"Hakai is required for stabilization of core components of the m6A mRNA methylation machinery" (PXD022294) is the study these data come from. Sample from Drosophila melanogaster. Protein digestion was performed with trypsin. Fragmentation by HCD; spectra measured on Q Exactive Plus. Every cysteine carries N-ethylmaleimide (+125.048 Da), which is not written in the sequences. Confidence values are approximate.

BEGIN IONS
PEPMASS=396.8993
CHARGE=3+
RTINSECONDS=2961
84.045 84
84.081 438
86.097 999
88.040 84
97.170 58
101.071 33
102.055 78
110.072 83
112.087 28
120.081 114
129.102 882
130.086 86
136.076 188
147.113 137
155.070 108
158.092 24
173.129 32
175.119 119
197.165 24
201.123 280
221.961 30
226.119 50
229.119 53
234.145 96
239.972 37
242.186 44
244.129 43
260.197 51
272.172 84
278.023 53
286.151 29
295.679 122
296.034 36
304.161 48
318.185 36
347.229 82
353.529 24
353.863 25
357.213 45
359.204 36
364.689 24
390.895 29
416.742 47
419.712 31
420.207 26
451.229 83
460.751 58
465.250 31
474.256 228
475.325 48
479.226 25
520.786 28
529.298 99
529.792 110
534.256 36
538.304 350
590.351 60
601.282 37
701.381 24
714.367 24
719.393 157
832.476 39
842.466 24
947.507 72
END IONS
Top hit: IKDIEDKLSK
Conf.: high
Runners-up: none found
Modifications: none; Formula: C52H93N13O18; Mass error: -0.1 ppm; Taxon: Drosophila melanogaster; Precursor neutral mass: 1187.676 Da
Annotation: 84.045 (immonium E-18), 84.081 (immonium K-17), 86.097 (immonium L/I), 88.040 (immonium D), 102.055 (immonium E), 129.102 (y1-18), 130.086 (y1-17), 147.113 (y1), 173.129 (int. LS-28), 201.123 (int. LS), 229.119 (int. DI), 234.145 (y2), 242.186 (b2), 244.129 (int. KD), 295.679 (y5^2+), 347.229 (y3), 357.213 (b3), 359.204 (y9^3+), 390.895 (p-18^3+), 416.742 (y7^2+), 465.250 (y8-18^2+), 474.256 (y8^2+), 475.325 (y4), 529.298 (y9-18^2+), 529.792 (y9-17^2+), 538.304 (y9^2+), 590.351 (y5), 701.381 (y6-18), 714.367 (b6), 719.393 (y6), 832.476 (y7), 842.466 (b7), 947.507 (y8)